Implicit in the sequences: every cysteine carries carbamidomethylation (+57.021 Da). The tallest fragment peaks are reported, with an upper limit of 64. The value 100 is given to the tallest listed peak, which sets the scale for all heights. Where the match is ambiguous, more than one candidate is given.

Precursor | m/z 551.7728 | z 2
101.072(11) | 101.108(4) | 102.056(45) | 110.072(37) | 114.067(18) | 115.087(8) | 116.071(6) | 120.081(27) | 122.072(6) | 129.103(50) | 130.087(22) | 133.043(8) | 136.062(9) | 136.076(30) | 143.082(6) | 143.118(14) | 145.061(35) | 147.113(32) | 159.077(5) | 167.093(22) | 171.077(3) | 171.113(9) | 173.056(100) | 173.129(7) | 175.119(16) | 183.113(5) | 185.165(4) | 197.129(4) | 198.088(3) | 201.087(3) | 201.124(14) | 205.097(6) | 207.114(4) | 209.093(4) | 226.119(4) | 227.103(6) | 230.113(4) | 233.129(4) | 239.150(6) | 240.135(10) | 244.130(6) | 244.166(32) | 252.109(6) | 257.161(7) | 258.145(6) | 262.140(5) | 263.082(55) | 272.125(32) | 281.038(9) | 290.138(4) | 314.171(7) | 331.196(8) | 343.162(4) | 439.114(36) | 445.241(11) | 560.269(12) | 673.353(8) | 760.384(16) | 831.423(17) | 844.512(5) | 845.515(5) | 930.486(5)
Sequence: [Carbamyl]-EVASLDNSPK (prob. 90%)
Mods: carbamylation on the N-terminus | Chemical formula: C45H75N13O19 | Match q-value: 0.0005 | Taxon: Rattus norvegicus | Neutral mass: 1101.531 Da
Peak identities:
mz,ion
101.108,immonium K
102.056,immonium E
129.103,y1-H2O
130.087,y1-NH3
145.061,a1
147.113,y1
173.056,b1
240.135,VAS-H2O internal
244.130,a2
244.166,y2
258.145,VAS internal
272.125,b2
314.171,y3-NH3
331.196,y3
343.162,b3
445.241,y4
560.269,y5
673.353,y6
760.384,y7
831.423,y8
930.486,y9

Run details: Sample: Rattus norvegicus. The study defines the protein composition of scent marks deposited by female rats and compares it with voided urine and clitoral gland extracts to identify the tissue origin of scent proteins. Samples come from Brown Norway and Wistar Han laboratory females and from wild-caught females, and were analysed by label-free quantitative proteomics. Sample conditions: method: nanoLC-MS/MS, data-dependent acquisition, label-free. Digestion enzyme: trypsin.